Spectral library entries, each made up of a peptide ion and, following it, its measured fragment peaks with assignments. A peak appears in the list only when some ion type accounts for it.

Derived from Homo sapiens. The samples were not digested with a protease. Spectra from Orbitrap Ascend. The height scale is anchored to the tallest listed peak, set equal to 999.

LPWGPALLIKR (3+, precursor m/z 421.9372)
159.092 256 imm W
175.119 244 y1
384.242 331 y10+++
405.781 243 y7++
416.299 316 y3
509.254 168 PWGPA internal
518.825 144 y9-NH3++
527.333 380 y9++
529.382 389 y4
622.336 215 b6
713.501 201 y6
867.579 999 y8
P(correct): 99%

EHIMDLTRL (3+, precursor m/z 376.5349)
110.071 54 imm H
223.156 23 HI-CO internal
249.099 537 b2-H2O
251.151 25 HI internal
251.672 19 y4++
258.156 46 TR internal
267.109 492 b2
271.177 75 y2-NH3
288.203 145 y2
362.183 297 b3-H2O
371.241 42 y3-H2O
372.224 27 y3-NH3
380.193 583 b3
389.251 999 y3
483.239 67 a4
484.325 71 y4-H2O
486.267 35 DLTR internal
493.224 40 b4-H2O
497.218 35 HIMD internal
502.335 289 y4
511.234 25 b4
599.352 120 y5-H2O
608.251 151 b5-H2O
617.363 263 y5
626.261 186 b5
730.390 27 y6-H2O
P(correct): 99%

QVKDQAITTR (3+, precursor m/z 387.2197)
158.093 84 y1-NH3
175.119 331 y1
259.141 87 y2-NH3
276.167 368 y2
291.648 49 b5-NH3++
343.197 74 VKD internal
377.215 999 y3
471.254 112 b4
490.299 600 y4
561.337 163 y5
689.396 92 y6
804.421 88 y7
P(correct): 99%